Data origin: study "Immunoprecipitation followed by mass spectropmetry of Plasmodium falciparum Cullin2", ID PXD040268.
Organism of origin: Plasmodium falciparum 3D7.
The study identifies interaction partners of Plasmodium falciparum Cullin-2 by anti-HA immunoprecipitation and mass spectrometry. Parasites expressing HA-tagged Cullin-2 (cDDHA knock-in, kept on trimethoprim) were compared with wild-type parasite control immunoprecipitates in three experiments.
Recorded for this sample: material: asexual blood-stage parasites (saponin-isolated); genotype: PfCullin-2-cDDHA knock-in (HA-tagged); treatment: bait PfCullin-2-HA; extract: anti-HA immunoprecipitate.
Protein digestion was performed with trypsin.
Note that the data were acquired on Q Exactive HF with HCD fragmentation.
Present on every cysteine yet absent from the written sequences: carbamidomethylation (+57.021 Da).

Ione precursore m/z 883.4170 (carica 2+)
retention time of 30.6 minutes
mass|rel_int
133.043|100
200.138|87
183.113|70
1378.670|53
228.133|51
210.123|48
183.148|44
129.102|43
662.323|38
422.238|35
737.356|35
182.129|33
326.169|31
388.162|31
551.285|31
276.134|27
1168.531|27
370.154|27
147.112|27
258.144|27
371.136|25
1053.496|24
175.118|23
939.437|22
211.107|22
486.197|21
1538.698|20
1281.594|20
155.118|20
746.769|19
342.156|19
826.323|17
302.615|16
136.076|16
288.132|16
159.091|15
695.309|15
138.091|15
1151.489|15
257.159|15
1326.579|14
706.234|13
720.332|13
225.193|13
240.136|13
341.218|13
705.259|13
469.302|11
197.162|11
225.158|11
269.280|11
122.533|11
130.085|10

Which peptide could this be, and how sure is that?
{"QVCPLDNTTWEFQK": "99%"}

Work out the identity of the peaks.
147.112 (y1 +K), 422.238 (y3 +FQ), 551.285 (y4 +E), 737.356 (y5 +W), 1053.496 (y8 +NTT), 1168.531 (y9 +D), 1281.594 (y10 +L), 1378.670 (y11 +P), 1538.698 (y12 +C), 228.133 (b2 +QV), 388.162 (b3 +C), 129.102 (y1-H2O), 130.085 (y1-NH3), 257.159 (y2-H2O), 258.144 (y2-NH3), 720.332 (y5-NH3), 1151.489 (y9-NH3), 210.123 (b2-H2O), 211.107 (b2-NH3), 370.154 (b3-H2O), 371.136 (b3-NH3), 695.309 (b6-H2O), 1326.579 (b11-H2O), 200.138 (a2), 276.134 (internal FQ), 288.132 (internal TW), 326.169 (internal PLD), 486.197 (internal CPLD), 133.043 (imm. C(cam)), 159.091 (imm. W)

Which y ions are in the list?
y1, y3, y4, y5, y8, y9, y10, y11 and y12.